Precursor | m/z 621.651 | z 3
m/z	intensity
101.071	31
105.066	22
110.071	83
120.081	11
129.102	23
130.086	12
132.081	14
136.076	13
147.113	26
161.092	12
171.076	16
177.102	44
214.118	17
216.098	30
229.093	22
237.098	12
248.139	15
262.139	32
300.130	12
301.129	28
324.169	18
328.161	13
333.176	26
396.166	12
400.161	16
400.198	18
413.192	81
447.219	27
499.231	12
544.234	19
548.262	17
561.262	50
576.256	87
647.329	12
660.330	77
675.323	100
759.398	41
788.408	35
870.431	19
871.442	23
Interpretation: (+57.02)-FAHYVITSQVVNNADK, low, 55%; or FAH(+57.02)YVITSQVVNNADK, very low, 20%
Precursor neutral mass: 1861.931 Da
What each peak is under the best match: 101.071 [imm Q], 110.071 [imm H], 120.081 [imm F], 129.102 [y(1)-H2O], 130.086 [y(1)-NH3], 136.076 [imm Y], 147.113 [y(1)], 177.102 [a(1)], 214.118 [int. VN], 216.098 [int. SQ], 229.093 [int. NN], 248.139 [a(2)], 262.139 [y(2)], 300.130 [int. NNA], 301.129 [int. HY], 328.161 [int. VNN], 333.176 [y(3)], 400.198 [int. HYV], 413.192 [b(3)], 447.219 [y(4)], 544.234 [y(5)-NH3], 548.262 [a(4)], 561.262 [y(5)], 576.256 [b(4)], 647.329 [a(5)], 660.330 [y(6)], 675.323 [b(5)], 759.398 [y(7)], 788.408 [b(6)], 870.431 [y(8)-NH3], 871.442 [b(7)-H2O]

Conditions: The origin of the sample is Mus musculus. Conditions of this sample: strain: CD1; material: plasma; extract: heparin-bound fraction; health: normal pancreas. Proteins were digested with trypsin. Which instrument? Q Exactive.